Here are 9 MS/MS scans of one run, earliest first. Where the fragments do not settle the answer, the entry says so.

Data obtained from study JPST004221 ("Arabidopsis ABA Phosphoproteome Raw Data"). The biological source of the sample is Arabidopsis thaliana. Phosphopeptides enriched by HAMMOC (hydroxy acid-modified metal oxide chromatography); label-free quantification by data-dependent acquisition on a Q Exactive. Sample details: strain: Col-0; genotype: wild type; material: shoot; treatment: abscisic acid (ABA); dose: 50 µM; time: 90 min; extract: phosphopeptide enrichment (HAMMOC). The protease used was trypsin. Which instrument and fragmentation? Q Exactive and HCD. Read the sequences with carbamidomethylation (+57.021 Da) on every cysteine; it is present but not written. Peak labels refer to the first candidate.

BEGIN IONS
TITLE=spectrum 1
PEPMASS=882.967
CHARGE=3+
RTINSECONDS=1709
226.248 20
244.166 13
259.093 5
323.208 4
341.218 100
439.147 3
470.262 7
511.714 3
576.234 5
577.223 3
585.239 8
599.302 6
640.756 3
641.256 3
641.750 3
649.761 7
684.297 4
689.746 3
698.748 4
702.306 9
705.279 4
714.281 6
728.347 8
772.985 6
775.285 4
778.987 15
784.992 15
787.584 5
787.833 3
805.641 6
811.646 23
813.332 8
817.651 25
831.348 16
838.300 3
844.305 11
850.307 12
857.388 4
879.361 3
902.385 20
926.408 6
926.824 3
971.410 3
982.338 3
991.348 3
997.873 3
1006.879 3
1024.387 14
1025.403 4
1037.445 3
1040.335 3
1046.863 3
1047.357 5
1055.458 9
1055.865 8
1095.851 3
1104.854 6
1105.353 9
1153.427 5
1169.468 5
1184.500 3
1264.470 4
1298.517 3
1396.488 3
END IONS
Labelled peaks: 244.166: y2, 341.218: y3, 470.262: y4, 599.302: y5, 728.347: y6, 857.388: y7, 1024.387: y8, 1153.427: y9, 577.223: y9++, 702.306: b6, 831.348: b7, 902.385: b8, 323.208: y3-H2O, 926.408: y8-H3PO4, 1055.458: y9-H3PO4, 1184.500: y10-H3PO4, 1264.470: y10-H2O, 684.297: b6-H2O, 813.332: b7-H2O, 971.410: b9-H3PO4, 1396.488: b12-H3PO4, 698.748: b12-H3PO4++, 1040.335: b17-H3PO4++, 1104.854: b18-H3PO4++, 850.307: precursor-H3PO4+++, 259.093: int. EE, 1105.353: b18-H3PO4++ M+1
Peptide candidates:
1. EASREEEAS(ph)S(ph)EEES(ph)EEEEPPK: 98%
Precursor neutral mass: 2645.879 Da

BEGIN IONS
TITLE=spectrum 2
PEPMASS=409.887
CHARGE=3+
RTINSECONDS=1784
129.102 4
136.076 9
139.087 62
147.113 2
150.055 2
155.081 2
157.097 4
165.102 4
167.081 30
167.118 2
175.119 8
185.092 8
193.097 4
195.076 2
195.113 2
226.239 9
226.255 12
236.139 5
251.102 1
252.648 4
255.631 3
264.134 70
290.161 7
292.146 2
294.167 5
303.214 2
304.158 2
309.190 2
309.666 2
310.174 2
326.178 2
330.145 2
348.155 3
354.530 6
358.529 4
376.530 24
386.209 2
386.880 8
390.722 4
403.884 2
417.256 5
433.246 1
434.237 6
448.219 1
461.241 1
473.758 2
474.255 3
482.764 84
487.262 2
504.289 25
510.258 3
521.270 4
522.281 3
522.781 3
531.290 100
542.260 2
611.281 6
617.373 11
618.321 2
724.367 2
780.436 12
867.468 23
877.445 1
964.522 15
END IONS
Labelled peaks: 175.119: y1, 303.214: y2, 417.256: y3, 504.289: y4, 252.648: y4++, 617.373: y5, 309.190: y5++, 780.436: y6, 390.722: y6++, 867.468: y7, 434.237: y7++, 964.522: y8, 482.764: y8++, 531.290: y9++, 354.530: y9+++, 386.880: y10+++, 167.081: b2, 264.134: b3, 448.219: b5, 611.281: b6, 724.367: b7, 487.262: y4-NH3, 473.758: y8-H2O++, 474.255: y8-NH3++, 522.281: y9-H2O++, 522.781: y9-NH3++, 139.087: a2, 236.139: a3, 403.884: precursor-H2O+++, 157.097: int. PS-CO, 167.118: int. PP-CO, 185.092: int. PS, 195.113: int. PP, 251.102: int. SY, 330.145: int. PSY-H2O, 348.155: int. PSY, 461.241: int. PSYL, 542.260: int. PPPSY, 136.076: imm. Y
Peptide candidates:
1. S(-h2o)PPPSYLSNKR: 90%
Precursor neutral mass: 1226.639 Da

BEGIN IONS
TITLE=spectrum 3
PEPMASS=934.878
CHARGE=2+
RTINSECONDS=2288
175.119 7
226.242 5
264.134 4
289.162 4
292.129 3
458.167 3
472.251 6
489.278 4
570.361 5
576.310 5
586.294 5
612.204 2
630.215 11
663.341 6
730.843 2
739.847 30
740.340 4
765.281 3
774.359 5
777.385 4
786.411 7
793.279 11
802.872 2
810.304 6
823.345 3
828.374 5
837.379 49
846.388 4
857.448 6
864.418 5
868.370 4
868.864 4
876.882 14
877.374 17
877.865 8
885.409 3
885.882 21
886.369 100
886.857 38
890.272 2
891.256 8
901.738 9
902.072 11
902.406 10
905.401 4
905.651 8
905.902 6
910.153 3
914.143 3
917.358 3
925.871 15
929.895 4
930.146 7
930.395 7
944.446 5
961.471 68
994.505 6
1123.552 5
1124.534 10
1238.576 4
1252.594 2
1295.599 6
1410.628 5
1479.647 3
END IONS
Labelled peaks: 175.119: y1, 289.162: y2, 489.278: y4, 576.310: y5, 663.341: y6, 777.385: y7, 864.418: y8, 961.471: y9, 1124.534: y10, 1238.576: y11, 1295.599: y12, 1410.628: y13, 292.129: b2, 472.251: y4-NH3, 944.446: y9-NH3, 1479.647: y14-H3PO4, 810.304: b7-H3PO4, 890.272: b7-H2O, 891.256: b7-NH3, 264.134: a2, 885.882: precursor-H3PO4++, 925.871: precursor-H2O++
Peptide candidates:
1. QYS(ph)N(deam)GNYPSNSSSLNR: 90%
Precursor neutral mass: 1867.741 Da

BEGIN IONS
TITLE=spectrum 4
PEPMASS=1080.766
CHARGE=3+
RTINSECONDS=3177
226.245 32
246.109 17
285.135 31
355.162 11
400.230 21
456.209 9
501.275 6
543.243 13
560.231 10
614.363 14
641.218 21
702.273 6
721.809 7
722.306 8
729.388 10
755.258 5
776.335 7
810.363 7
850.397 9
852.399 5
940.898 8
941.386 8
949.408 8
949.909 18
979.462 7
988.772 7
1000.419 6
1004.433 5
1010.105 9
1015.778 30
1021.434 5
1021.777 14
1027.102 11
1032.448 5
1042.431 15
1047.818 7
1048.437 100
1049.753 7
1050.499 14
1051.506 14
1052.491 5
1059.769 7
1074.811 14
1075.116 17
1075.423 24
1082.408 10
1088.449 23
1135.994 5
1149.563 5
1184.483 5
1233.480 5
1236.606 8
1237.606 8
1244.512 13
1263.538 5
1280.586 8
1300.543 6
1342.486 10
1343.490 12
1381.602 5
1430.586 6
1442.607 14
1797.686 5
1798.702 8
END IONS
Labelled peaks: 641.218: y6, 755.258: y7, 1342.486: y12, 1797.686: y17, 1088.449: b11, 1442.607: b14, 721.809: b14++, 949.408: b19++, 246.109: y3-H3PO4, 543.243: y6-H3PO4, 1244.512: y12-H3PO4, 941.386: b10-H2O, 940.898: b19-NH3++, 722.306: b14++ M+1, 949.909: b19++ M+1, 1343.490: y12 M+1, 1798.702: y17 M+1
Peptide candidates:
1. GGEQADEGKSEPEQPASAEPMETENPAEGS(ph)T isolated at M+1: 35%
2. GGEQADEGKSEPEQPASAEPMETENPAEGST(ph) isolated at M+1: 25%
These differ only in where the modification sits.
Precursor neutral mass: 3239.276 Da (M+1 peak)

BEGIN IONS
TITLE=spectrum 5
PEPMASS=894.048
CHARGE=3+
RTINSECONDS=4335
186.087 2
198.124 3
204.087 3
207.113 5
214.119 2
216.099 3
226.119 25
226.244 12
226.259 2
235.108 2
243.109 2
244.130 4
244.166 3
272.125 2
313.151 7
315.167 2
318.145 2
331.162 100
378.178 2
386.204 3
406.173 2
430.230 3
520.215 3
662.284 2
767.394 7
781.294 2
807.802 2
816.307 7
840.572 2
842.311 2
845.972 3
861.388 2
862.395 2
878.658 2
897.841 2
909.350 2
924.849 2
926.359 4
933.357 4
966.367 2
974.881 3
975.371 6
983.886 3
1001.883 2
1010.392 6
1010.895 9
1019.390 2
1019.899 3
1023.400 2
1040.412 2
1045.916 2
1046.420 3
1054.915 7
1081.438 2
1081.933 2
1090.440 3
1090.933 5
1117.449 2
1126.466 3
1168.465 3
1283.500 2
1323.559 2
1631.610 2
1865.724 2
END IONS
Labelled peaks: 331.162: y4, 430.230: y5, 186.087: b2, 243.109: b3, 406.173: b4, 520.215: b5, 926.359: b9, 1040.412: b10, 1168.465: b11, 1283.500: b12, 1631.610: b15, 1865.724: b17, 216.099: y3-H2O, 313.151: y4-H2O, 909.350: b9-NH3, 378.178: a4, 207.113: int. YA-CO, 214.119: int. AAA, 226.119: int. PGA, 235.108: int. YA, 244.130: int. ATA, 315.167: int. ATAA
Peptide candidates:
1. GQGYNN(deam)GYANQDSNM(ox)YATAAAAVPGAS: 85%
Precursor neutral mass: 2679.122 Da

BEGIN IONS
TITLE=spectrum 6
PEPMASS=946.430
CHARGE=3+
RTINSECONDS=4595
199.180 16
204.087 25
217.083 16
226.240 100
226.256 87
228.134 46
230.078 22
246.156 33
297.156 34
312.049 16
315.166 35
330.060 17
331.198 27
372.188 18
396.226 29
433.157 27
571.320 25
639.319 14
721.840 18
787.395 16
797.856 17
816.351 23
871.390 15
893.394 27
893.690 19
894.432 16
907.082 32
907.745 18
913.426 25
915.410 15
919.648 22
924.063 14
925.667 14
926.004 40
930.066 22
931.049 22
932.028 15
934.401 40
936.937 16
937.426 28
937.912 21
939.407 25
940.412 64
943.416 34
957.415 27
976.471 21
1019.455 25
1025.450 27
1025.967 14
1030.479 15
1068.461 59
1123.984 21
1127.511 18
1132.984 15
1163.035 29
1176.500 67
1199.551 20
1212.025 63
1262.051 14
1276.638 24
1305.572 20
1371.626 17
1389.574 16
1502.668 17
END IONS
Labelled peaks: 571.320: y5, 797.856: y15++, 871.390: y16++, 943.416: y18++, 1068.461: y20++, 1132.984: y21++, 1176.500: y22++, 1212.025: y23++, 228.134: b2, 315.166: b3, 894.432: y18-H3PO4++, 1123.984: y21-H2O++, 1127.511: y22-H3PO4++, 1163.035: y23-H3PO4++, 297.156: b3-H2O, 396.226: b4-H2O, 913.426: precursor-H3PO4+++, 940.412: precursor-NH3+++, 372.188: int. NSVA
Peptide candidates:
1. LNSVASESYGSFGAGYQVS(ph)HGSPEAVR isolated at M+1: 45%
2. LNSVASESYGSFGAGYQVSHGS(ph)PEAVR isolated at M+1: 40%
These differ only in where the modification sits.
Precursor neutral mass: 2836.268 Da (M+1 peak)

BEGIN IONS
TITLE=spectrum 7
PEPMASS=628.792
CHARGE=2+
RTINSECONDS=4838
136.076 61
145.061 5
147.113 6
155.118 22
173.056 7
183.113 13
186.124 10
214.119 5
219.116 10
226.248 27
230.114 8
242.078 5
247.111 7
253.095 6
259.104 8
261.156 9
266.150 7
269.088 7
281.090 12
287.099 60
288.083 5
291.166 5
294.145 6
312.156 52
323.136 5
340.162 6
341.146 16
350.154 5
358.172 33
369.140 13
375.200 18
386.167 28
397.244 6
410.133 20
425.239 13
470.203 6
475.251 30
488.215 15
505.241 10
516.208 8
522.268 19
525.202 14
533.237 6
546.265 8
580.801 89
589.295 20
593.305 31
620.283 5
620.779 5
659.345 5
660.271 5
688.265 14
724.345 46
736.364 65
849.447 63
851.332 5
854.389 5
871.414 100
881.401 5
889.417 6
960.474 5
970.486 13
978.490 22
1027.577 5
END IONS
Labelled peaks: 147.113: y1, 261.156: y2, 375.200: y3, 522.268: y4, 593.305: y5, 724.345: y6, 871.414: y7, 970.486: y8, 173.056: b2, 287.099: b3, 386.167: b4, 533.237: b5, 358.172: y3-NH3, 505.241: y4-NH3, 854.389: y7-NH3, 269.088: b3-H2O, 369.140: b4-NH3, 516.208: b5-NH3, 145.061: a2, 259.104: a3, 620.283: precursor-NH3++, 350.154: int. FMA
Peptide candidates:
1. N(deam)GNVFMAFNNK: 98%
Precursor neutral mass: 1255.569 Da

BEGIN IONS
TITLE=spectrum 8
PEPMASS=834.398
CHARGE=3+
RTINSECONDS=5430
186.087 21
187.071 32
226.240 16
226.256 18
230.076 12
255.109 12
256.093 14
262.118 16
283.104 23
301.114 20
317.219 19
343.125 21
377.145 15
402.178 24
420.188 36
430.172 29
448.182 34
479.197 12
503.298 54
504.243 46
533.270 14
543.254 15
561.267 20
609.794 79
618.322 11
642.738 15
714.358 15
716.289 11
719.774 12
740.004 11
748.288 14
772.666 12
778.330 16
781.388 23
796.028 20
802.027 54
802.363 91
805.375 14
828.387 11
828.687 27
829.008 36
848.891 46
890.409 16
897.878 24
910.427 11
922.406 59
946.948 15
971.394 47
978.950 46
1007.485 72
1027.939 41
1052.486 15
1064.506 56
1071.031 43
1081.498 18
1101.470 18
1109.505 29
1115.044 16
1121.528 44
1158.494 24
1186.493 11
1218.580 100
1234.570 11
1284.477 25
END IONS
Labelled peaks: 778.330: y7, 1071.031: y20++, 256.093: b3-H2O, 343.125: b4-H2O, 828.387: precursor-H2O+++
Peptide candidates:
1. DGTSPSLLIHYAGPLSNN(deam)GDSQEK: 30%
Precursor neutral mass: 2500.172 Da

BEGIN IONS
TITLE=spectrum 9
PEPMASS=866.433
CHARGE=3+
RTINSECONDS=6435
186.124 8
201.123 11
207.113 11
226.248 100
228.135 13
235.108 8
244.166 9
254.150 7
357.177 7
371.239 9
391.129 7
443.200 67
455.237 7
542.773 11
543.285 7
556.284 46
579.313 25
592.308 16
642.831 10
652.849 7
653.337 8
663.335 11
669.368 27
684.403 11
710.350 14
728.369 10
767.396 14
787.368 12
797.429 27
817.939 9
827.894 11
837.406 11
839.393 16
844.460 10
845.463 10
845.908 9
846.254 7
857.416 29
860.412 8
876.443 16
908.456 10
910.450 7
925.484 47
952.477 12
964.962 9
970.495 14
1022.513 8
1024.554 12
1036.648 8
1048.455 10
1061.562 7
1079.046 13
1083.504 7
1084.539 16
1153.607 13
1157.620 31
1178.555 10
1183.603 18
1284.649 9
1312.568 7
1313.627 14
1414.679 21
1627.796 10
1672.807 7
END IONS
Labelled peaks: 443.200: y4, 556.284: y5, 669.368: y6, 797.429: y7, 925.484: y8, 1024.554: y9, 1153.607: y10, 1313.627: y11, 1414.679: y12, 1627.796: y14, 543.285: b5, 728.369: b7, 857.416: b8, 970.495: b9, 1084.539: b10, 542.773: b10++, 1183.603: b11, 592.308: b11++, 1284.649: b12, 642.831: b12++, 787.368: b14++, 1672.807: b15, 964.962: b17++, 908.456: y8-NH3, 952.477: b9-H2O, 827.894: b15-H2O++, 201.123: int. VT, 228.135: int. IN, 357.177: int. EIN, 391.129: int. TCE
Peptide candidates:
1. GRDTLGQEINVTCEVQQLLGN(-nh3)NR: 35%
2. GRDTLGQEINVTCEVQQLLGNN(-nh3)R: 35%
These differ only in where the modification sits.
Precursor neutral mass: 2596.277 Da